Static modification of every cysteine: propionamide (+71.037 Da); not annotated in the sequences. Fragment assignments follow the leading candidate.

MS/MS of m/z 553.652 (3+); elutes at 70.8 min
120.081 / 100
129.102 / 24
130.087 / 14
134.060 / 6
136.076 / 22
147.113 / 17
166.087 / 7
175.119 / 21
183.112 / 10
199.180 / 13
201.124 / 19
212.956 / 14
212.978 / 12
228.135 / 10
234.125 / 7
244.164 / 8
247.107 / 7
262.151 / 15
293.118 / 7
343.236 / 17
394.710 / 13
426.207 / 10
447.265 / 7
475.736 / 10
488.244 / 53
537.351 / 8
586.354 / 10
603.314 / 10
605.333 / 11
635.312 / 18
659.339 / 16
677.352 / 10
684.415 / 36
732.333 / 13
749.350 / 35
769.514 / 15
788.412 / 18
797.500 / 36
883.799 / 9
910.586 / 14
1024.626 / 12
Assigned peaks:
m/z 175.119: y1
m/z 262.151: y2
m/z 488.244: y4
m/z 635.312: y5
m/z 749.350: y6
m/z 537.351: b5
m/z 684.415: b6
m/z 797.500: b7
m/z 910.586: b8
m/z 1024.626: b9
m/z 586.354: b10^2+
m/z 732.333: y6-NH3
m/z 228.135: internal IN
m/z 120.081: imm(F)
Proposed peptide: ALRPVFLINFPESR 0.99
Modifications: none
Calculated mass: 1657.9304 Da
Explained intensity: 53%
Backbone bonds with an ion: 8 of 13
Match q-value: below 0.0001
Protein match: Two pore channel 3 (TPC3, C4IXV8)
Species: Bos taurus
Observed mass: 1657.934 Da
Order not shown by the fragments: A1-V5, P11-E12

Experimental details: The specimen is from Bos taurus. The sample: strain: German Holstein; material: kidney cortex and medulla; medium: total mixed ration, 15% crude protein. Protein cleavage by trypsin. The experiment used Q Exactive HF as its mass spectrometer.